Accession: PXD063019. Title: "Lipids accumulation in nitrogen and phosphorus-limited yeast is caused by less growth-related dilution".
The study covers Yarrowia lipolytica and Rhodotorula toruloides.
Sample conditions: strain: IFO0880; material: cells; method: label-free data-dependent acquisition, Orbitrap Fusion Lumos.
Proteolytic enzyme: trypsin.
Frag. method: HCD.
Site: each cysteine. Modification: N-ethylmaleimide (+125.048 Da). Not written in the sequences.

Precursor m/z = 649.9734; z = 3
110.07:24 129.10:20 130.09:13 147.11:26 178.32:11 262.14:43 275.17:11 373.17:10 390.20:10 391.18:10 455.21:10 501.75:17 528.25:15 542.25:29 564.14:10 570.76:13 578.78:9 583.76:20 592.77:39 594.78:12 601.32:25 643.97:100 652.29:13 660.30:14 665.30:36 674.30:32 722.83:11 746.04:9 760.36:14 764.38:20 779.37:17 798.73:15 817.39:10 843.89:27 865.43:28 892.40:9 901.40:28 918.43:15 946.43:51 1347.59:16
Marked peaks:
y1	147.11
y2	262.14
y3	391.18
y5	601.32
y6	764.38
y7	865.43
y8++	501.75
y10++	594.78
b6	760.36
b7	817.39
b8	946.43
b9++	542.25
b10++	592.77
b11	1347.59
b11++	674.30
b12++	722.83
b13++	779.37
b14++	843.89
b15++	901.40
y1-H2O	129.10
y1-NH3	130.09
y3-H2O	373.17
b10-H2O++	583.76
b11-H2O++	665.30
b15-H2O++	892.40
a8	918.43
precursor-H2O+++	643.97
PIED internal	455.21
immonium H	110.07
Leading candidate: REFPTEGEHTYPIEDK, probability 99%
Formula: C86H126N22O30
Calculated monoisotopic mass: 1946.9010 Da
Error: -1.4 ppm
Explained intensity: 85%
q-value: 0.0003
Protein match: 3-methyl-2-oxobutanoate hydroxymethyltransferase (FGENESH: predicted gene_1.69, A0A0K3C5U5)
Protein's organism: Rhodotorula toruloides
Neutral mass: 1946.898 Da
Order not fixed by the main ion series: R1-E6